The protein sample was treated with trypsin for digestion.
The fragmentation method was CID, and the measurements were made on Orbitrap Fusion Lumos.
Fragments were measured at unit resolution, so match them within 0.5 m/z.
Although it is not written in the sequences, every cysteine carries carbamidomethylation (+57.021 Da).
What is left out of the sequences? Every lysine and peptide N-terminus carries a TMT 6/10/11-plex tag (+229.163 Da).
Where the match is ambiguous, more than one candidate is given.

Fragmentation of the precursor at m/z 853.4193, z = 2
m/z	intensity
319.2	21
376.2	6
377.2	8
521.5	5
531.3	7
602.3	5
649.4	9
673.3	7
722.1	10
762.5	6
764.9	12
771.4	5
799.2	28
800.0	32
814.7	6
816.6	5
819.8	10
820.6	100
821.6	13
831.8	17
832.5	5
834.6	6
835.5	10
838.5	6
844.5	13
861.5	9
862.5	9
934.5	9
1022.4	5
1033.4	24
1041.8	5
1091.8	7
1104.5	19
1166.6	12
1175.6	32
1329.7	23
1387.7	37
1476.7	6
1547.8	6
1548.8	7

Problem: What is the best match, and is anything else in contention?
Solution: FYGSSYVAAPDGSR
Confidence: 0.99

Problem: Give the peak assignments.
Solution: b11 = 1387.7; b9 = 1175.6; b7 = 1033.4; y13 = 1329.7; y3 = 319.2; b8 = 1104.5; p-H2O++ = 844.5; y12 = 1166.6; b6 = 934.5; b1 = 377.2; y7 = 673.3; y5 = 531.3; y6 = 602.3; b5 = 771.4; y10 = 1022.4

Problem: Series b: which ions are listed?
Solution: b1, b5, b6, b7, b8, b9 and b11.

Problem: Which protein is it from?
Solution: Beta-ureidopropionase (Upb1, Q03248), residues 313 to 326.